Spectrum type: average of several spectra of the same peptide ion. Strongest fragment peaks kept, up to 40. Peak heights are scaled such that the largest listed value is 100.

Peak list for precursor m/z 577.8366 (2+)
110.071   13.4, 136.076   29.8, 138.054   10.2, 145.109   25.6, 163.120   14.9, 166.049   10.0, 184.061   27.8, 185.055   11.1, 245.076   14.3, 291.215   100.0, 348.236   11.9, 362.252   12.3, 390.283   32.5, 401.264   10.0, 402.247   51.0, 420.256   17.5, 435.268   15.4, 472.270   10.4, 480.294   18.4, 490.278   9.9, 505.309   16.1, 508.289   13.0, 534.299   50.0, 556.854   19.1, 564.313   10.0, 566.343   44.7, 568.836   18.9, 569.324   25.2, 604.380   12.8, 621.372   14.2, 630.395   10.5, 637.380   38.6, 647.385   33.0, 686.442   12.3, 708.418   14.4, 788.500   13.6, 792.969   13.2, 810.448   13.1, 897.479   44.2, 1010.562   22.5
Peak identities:
291.215,y1 +K[+144.1021]
420.256,y2 +E
534.299,y3 +N
647.385,y4 +I
810.448,y5 +Y
897.479,y6 +S
508.289,b3 +[+144.1021]-LSY
621.372,b4 +I
402.247,y2-H2O
490.278,b3-H2O
480.294,a3
568.836,p-H2O²⁺
569.324,p-NH3²⁺
136.076,Imm-Y
145.109,intact tag
Proposed sequence: [+144.1021]-LSYINEK[+144.1021]
Confidence in the match: 99%
Modifications: an iTRAQ 4-plex tag on the N-terminus and an iTRAQ 4-plex tag on K7; Chemical formula: C47[13C]6H87N11[15N]2O15; Calculated monoisotopic mass: 1153.6587 Da; Matched intensity: 52%

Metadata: The sample was prepared from Plasmodium falciparum. Fragmentation used: HCD.